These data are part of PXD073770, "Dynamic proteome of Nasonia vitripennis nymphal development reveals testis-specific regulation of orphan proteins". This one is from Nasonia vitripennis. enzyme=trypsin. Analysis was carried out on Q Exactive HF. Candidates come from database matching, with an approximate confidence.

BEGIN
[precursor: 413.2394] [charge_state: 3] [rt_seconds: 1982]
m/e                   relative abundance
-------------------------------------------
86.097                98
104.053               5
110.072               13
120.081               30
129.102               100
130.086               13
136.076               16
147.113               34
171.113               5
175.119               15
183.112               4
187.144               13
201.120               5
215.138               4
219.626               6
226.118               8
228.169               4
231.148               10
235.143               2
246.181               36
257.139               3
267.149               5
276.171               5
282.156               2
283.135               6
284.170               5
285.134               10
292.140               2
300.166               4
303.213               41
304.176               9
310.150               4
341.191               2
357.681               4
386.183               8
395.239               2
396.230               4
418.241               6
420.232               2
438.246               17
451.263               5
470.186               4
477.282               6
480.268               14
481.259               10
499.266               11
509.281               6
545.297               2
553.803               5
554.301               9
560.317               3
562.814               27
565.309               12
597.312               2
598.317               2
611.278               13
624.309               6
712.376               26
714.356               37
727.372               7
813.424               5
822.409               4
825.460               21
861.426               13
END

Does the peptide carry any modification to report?
Negative.

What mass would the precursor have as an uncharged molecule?
In daltons, 1236.696, from (m/z − 1.00728) × 3.

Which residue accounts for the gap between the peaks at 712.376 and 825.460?
The spacing comes out at 113.084. That corresponds to leucine or isoleucine (L/I), residue mass 113.084.

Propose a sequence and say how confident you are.
IGNKLFFDKR (confident, 99%)

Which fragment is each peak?
L/I immonium at 86.097 | F immonium at 120.081 | b2 at 171.113 | y1 at 175.119 | internal-GNK at 300.166 | y2 at 303.213 | b4-H2O at 395.239 | y3 at 418.241 | y7²⁺ at 477.282 | y9-H2O²⁺ at 553.803 | y9-NH3²⁺ at 554.301 | y9²⁺ at 562.814 | y4 at 565.309 | y5 at 712.376 | y6 at 825.460

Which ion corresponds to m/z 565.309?
The ion y4 gives the peak at m/z 565.309; it corresponds to the last 4 residues (FDKR), charge 1+.

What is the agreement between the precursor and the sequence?
The mass error is -1.2 ppm, as the calculated m/z is 413.2399.

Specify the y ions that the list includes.
y1, y2, y3, y4, y5, y6, y7 and y9.